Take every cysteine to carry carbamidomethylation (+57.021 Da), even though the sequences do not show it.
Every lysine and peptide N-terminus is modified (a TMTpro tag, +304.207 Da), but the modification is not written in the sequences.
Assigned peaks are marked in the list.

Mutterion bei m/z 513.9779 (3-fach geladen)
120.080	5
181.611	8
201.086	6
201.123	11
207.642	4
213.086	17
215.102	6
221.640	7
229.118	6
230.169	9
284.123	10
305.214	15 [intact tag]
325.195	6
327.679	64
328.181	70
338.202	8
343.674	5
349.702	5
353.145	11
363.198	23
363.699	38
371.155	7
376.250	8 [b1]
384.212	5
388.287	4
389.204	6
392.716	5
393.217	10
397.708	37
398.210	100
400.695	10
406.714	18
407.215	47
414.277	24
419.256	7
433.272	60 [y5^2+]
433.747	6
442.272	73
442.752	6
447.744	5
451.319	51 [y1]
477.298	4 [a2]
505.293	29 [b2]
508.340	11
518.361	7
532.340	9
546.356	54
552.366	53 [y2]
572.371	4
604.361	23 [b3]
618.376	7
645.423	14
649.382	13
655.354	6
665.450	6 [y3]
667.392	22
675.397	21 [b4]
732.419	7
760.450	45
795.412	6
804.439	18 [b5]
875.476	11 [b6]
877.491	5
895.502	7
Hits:
1) AEVAEALTK, probability 0.99
Error: -3.0 ppm
Matched intensity: 25%
Bond coverage: 8 of 8
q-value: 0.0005
Residues the ladder does not order: none
Likely co-fragmented peptide: QIVDLDTK, 3+, precursor 513.98. Ions: 546.36 b2 | 645.42 b3 | 667.39 y3 | 760.45 b4 | 895.50 y5

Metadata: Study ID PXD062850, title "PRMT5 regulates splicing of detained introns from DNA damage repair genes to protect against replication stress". The biological source of the sample is Homo sapiens. Recorded for this sample: material: Merkel cell carcinoma cells. Digestion was done with trypsin. The instrument in this experiment was Orbitrap Eclipse; ions were fragmented by HCD.